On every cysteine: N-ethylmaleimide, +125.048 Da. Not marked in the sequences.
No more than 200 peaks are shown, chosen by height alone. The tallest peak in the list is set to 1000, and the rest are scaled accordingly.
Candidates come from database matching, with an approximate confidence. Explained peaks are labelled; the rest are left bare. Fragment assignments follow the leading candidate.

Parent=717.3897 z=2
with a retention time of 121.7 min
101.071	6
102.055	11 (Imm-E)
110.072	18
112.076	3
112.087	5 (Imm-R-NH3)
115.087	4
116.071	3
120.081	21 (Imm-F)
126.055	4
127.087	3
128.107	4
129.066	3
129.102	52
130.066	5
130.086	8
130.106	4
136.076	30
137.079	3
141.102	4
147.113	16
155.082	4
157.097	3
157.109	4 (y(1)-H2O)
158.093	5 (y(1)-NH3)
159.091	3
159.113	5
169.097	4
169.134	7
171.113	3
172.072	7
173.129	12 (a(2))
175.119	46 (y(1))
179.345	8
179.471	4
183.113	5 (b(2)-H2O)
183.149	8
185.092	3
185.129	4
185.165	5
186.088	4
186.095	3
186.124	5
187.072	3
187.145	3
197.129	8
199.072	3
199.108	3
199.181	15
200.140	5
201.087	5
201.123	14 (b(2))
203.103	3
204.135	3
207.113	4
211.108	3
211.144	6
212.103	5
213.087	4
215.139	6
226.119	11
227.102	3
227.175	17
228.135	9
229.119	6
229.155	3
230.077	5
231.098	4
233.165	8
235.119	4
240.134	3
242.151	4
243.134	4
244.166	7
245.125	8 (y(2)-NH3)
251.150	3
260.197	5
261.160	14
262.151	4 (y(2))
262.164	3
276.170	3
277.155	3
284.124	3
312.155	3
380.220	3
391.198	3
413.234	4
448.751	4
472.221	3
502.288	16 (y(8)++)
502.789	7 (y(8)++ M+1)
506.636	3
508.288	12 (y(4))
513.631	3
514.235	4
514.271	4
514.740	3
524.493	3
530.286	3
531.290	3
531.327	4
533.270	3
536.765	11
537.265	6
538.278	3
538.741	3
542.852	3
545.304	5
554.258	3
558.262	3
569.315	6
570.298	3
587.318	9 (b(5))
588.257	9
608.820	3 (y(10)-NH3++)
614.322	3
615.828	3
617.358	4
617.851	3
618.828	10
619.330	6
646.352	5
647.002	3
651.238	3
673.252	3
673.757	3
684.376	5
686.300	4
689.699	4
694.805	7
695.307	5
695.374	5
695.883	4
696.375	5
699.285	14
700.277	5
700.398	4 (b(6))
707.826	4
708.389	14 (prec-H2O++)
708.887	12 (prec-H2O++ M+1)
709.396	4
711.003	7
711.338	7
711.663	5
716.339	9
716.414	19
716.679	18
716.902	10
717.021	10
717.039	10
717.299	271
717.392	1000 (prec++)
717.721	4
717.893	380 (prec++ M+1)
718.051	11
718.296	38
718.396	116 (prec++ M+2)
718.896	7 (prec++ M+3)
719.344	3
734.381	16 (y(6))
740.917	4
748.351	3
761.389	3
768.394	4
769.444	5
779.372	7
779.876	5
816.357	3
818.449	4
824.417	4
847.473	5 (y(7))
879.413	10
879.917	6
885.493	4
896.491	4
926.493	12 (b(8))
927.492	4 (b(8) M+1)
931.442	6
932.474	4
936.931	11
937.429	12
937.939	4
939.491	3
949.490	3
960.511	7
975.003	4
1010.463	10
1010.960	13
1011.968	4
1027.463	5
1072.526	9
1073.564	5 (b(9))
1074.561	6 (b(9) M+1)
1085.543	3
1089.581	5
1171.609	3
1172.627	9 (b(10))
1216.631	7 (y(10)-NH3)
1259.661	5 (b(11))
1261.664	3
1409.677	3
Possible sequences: {"SITERLPEFVSR": "99%"}
Chemical formula: C63H104N18O20
Calculated mass: 1432.7674 Da
Organism: Drosophila melanogaster

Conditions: Taxon: Drosophila melanogaster. Conditions of this sample: strain: S2R+; material: cells; genotype: control knockdown (lacZ dsRNA). Digest: trypsin. Instrument: Q Exactive Plus, HCD.